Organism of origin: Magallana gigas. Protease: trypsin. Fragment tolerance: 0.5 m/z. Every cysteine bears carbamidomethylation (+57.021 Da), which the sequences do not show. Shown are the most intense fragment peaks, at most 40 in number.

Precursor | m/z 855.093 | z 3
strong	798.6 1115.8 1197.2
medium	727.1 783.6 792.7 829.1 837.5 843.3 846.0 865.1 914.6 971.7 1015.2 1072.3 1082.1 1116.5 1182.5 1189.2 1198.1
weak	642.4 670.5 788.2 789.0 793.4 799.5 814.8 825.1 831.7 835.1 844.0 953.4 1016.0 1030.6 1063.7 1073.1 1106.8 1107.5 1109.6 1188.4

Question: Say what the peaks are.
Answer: 642.4 = y6; 727.1 = y14^2; 783.6 = y15^2; 798.6 = y22^3; 865.1 = y16^2; 914.6 = y17^2; 971.7 = y18^2; 1015.2 = y19^2; 1072.3 = y20^2; 1109.6 = y11; 1115.8 = y21^2; 1197.2 = y22^2

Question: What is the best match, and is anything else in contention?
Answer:
1) AVYSNSNVYLLDDPLSAVDSHVGK	99%

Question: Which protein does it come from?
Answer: ABC-type glutathione-S-conjugate transporter (A0A8W8KKZ6), residues 805 to 828; number of other genes with the same peptide: 2.

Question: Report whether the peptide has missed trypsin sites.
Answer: No.

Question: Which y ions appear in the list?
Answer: y6, y11, y14, y15, y16, y17, y18, y19, y20, y21 and y22.

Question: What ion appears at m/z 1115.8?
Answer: The peak at m/z 1115.8 comes from y21^2, that is, the last 21 residues (SNSNVYLLDDPLSAVDSHVGK), charge 2+.